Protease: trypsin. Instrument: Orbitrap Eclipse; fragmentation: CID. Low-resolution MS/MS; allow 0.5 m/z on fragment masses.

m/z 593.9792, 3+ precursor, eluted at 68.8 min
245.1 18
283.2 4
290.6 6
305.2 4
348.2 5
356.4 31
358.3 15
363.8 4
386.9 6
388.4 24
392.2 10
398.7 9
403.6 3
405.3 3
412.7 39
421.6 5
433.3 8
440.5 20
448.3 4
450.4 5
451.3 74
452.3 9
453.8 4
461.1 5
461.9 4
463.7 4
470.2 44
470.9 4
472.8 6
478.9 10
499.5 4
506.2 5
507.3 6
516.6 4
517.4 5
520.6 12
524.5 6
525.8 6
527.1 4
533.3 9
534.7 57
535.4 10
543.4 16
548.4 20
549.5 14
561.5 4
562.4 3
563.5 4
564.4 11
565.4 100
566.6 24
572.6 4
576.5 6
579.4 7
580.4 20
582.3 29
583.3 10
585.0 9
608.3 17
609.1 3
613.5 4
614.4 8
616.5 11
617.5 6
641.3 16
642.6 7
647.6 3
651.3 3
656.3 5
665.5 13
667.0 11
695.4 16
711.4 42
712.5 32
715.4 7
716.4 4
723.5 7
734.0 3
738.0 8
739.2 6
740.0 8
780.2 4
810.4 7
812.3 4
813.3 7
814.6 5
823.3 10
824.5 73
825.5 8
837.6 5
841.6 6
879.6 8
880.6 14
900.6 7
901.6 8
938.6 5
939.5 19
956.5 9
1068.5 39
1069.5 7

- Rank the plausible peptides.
  (+304.21)-QM(+15.99)MIDEFNK(+304.21) - 95%

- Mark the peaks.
  b3++ (356.4), a1+ (405.3), b4++ (412.7), b1+ (433.3), y1+ (451.3), y1+ isotope (452.3), b5++ (470.2), y5++ (478.9), b6++ (534.7), y2-NH3+ (548.4), y2+ (565.4), y2+ isotope (566.6), b2+ (580.4), b7++ (608.3), b8++ or y8-H2O++ (665.5), y3-NH3+ (695.4), b3+ (711.4), y3+ (712.5), b4+ (824.5), b4+ isotope (825.5), y4+ (841.6), b5+ (939.5), y5+ (956.5), b6+ (1068.5)

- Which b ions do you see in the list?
  b1, b2, b3, b4, b5, b6 and b7.

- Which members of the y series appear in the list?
  y1, y2, y3, y4 and y5.